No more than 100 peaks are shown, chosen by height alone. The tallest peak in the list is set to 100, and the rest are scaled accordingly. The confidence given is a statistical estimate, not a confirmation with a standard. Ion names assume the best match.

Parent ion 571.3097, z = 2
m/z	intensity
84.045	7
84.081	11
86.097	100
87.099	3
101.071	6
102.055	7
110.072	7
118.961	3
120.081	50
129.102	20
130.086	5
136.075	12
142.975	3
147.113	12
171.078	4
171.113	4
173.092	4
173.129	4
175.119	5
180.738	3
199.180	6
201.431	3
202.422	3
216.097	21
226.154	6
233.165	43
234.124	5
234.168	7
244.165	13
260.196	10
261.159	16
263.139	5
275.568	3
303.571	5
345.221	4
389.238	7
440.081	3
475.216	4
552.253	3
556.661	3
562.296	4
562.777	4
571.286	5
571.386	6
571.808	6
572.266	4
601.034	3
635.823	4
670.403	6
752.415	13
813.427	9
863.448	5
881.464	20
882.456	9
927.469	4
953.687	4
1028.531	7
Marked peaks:
147.113 y1 +K
260.196 y2 +L
389.238 y3 +E
752.415 y6 +SYI
881.464 y7 +E
1028.531 y8 +F
261.159 b2 +LF
129.102 y1-H2O
130.086 y1-NH3
863.448 y7-H2O
233.165 a2
562.296 prec-H2O^2
84.045 Imm-E-H2O
84.081 Imm-K-NH3
86.097 Imm-L/I
102.055 Imm-E
120.081 Imm-F
136.075 Imm-Y
87.099 Imm-L/I+i
234.168 a2+i
Best candidate: LFESYIELK (prob. 99%)
Mods: none
Chemical formula: C55H84N10O16
Monoisotopic mass: 1140.6067 Da
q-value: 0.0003
Protein match: Exocyst complex component 2 (EXOC2, E1BDW9)
Observed mass: 1140.605 Da
Stretches of unproven order: S4-I6

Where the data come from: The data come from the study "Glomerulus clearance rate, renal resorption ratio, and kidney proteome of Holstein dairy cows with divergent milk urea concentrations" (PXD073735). Sample source (organism): Bos taurus. The sample: strain: German Holstein; material: kidney cortex and medulla; medium: total mixed ration, 15% crude protein. Peptides were generated by digestion with trypsin. MS instrument: Q Exactive HF.